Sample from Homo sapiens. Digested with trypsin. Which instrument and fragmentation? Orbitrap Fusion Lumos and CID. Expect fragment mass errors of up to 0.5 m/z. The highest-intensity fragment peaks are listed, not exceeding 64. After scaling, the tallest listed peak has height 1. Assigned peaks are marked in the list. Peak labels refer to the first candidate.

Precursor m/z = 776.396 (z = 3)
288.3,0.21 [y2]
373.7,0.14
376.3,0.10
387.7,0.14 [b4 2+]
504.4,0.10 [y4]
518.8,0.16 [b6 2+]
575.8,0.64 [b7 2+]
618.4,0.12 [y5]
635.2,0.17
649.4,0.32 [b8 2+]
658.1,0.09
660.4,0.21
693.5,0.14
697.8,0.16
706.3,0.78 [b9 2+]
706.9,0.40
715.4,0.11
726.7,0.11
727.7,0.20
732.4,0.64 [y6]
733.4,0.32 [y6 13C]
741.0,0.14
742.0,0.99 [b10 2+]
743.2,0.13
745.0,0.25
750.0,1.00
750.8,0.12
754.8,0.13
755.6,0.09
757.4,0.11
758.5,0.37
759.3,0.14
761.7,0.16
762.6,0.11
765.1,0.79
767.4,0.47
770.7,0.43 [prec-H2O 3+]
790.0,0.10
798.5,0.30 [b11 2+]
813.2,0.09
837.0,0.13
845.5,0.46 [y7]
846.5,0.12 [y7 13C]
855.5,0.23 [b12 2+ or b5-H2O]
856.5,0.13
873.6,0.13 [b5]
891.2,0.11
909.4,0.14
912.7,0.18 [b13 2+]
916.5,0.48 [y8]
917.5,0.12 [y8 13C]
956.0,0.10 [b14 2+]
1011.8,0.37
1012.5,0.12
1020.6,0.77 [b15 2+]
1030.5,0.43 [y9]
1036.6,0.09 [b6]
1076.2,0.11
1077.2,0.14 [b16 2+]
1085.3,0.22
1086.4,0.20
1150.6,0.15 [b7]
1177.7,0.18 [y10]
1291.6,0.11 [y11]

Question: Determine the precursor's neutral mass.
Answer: A neutral mass of 2326.166 Da follows from (m/z − 1.00728) × 3.

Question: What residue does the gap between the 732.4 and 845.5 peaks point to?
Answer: A residue mass of 113.1, that of leucine or isoleucine (L/I), matches the observed gap of 113.1.

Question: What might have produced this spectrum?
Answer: {"(tmt)-RMQEVYNFNAINNSEIR": "99%"}